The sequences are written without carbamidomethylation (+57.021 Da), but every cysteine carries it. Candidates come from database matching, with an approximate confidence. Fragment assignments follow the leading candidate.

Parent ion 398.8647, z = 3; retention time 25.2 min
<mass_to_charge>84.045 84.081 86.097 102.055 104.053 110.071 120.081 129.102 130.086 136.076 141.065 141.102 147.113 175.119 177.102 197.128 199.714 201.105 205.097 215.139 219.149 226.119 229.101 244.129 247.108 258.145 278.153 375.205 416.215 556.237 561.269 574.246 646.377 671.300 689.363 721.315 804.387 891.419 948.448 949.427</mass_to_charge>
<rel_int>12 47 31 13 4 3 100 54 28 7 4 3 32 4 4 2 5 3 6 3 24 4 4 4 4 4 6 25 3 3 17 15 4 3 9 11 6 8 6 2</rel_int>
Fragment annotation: 147.113 y1 +K, 278.153 y2 +M, 375.205 y3 +P, 561.269 y5 +GE, 689.363 y6 +K, 804.387 y7 +D, 891.419 y8 +S, 948.448 y9 +G, 129.102 y1-18, 130.086 y1-17, 219.149 a2, 177.102 int. FG-28, 201.105 int. PM-28, 205.097 int. FG, 229.101 int. PM, 244.129 int. DK, 84.045 imm(E-18), 84.081 imm(K-17), 102.055 imm(E), 104.053 imm(M), 120.081 imm(F)
Top candidate: VFGSDKGEPMK, probability 99%
Modified residues: none
Chemical formula: C52H83N13O17S
Calculated mass: 1193.5751 Da
Precursor error: -2.3 ppm
Share of listed intensity explained: 78%
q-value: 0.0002
Precursor neutral mass: 1193.572 Da
Order not shown by the fragments: V1-F2, G7-E8

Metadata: The sample was taken from Schistosoma mansoni. Sample details: material: esophageal fragment; time: adult, 45 days after mouse infection. Protein digestion was performed with trypsin.